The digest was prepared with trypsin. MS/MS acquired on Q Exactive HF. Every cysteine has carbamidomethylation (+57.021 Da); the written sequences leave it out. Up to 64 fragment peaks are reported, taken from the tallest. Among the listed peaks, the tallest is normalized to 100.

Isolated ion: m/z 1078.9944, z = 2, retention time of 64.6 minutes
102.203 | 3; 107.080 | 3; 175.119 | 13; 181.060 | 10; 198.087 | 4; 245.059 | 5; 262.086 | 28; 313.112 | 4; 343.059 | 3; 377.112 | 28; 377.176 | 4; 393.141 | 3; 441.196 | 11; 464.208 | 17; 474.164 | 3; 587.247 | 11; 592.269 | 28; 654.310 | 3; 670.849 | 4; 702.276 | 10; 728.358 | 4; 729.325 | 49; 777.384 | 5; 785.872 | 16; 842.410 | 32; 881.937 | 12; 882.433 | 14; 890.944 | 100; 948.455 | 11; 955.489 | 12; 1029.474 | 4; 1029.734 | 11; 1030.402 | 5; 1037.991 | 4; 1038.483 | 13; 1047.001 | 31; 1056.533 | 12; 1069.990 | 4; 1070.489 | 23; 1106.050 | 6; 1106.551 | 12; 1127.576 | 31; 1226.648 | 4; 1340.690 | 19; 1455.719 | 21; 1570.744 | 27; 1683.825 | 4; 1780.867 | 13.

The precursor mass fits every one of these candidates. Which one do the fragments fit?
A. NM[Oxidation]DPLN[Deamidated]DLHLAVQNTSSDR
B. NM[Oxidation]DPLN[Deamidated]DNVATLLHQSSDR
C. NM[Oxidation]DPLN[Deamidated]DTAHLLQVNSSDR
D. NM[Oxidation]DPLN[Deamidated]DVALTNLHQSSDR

Choice B (NM[Oxidation]DPLN[Deamidated]DNVATLLHQSSDR). b and y ions that find a matching peak: 19 for A, 26 for B, 19 for C and 21 for D.

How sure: very strong, 99%
Fragment ions: [(890.944, "y16++"), (729.325, "y6+"), (842.410, "y7+"), (1047.001, "p-CH4SO++"), (1127.576, "y10+"), (377.112, "b3+"), (592.269, "y5+"), (262.086, "b2+"), (1570.744, "y14+"), (1070.489, "p-NH3++"), (1455.719, "y13+"), (1340.690, "y12+"), (464.208, "y4+"), (785.872, "y14++"), (882.433, "y16-NH3++"), (175.119, "y1+"), (1780.867, "y16+"), (955.489, "y8+"), (1056.533, "y9+"), (881.937, "y16-H2O++"), (441.196, "int(DPLN[Deamidated])"), (948.455, "y17++"), (587.247, "b5+"), (702.276, "b6+"), (245.059, "b2-NH3+"), (1030.402, "b9+"), (377.176, "y3+"), (670.849, "y12++"), (313.112, "b3-CH4SO+"), (198.087, "b2-CH4SO+"), (728.358, "y13++"), (1226.648, "y11+"), (1069.990, "p-H2O++"), (1683.825, "y15+"), (654.310, "int(PLN[Deamidated]DNV)"), (474.164, "b4+")]